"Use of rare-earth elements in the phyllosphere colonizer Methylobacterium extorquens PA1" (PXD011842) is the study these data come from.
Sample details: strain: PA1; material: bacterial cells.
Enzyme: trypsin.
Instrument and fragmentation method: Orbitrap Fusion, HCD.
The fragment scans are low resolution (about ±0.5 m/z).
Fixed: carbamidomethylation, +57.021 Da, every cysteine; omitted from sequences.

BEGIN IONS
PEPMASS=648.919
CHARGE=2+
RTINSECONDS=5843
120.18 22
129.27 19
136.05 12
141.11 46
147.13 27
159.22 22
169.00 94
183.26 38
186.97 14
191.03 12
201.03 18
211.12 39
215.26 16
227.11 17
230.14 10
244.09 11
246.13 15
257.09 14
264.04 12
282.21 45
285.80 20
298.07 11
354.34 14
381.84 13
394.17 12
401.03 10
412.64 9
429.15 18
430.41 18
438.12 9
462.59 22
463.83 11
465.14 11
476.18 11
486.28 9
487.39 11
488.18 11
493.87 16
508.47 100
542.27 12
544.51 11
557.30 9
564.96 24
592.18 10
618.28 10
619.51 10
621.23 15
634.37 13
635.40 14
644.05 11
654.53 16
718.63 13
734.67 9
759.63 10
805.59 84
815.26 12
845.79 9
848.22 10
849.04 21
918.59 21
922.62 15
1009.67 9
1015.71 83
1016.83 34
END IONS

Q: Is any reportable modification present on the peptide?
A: No reportable modification.

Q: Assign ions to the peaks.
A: 508.47 [y9^2], 169.00 [b2], 805.59 [y7], 1015.71 [y9], 141.11 [a2], 282.21 [b3], 1016.83 [y9+i], 147.13 [y1], 564.96 [y10^2], 120.18 [imm(F)], 918.59 [y8], 246.13 [y2], 718.63 [y6], 619.51 [y5]

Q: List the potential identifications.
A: APLPISVFIIVK
Est. probability: 99%

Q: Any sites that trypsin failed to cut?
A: Zero.

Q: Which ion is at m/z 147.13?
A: m/z 147.13 represents y1, namely the last residue (K), charge 1+.

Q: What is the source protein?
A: Glycosyltransferase family 2 protein (KEC54_01485, A0AAX3WIK0), residues 2 to 13; the same sequence is also encoded elsewhere (other genes: 1).

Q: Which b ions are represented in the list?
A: b2 and b3.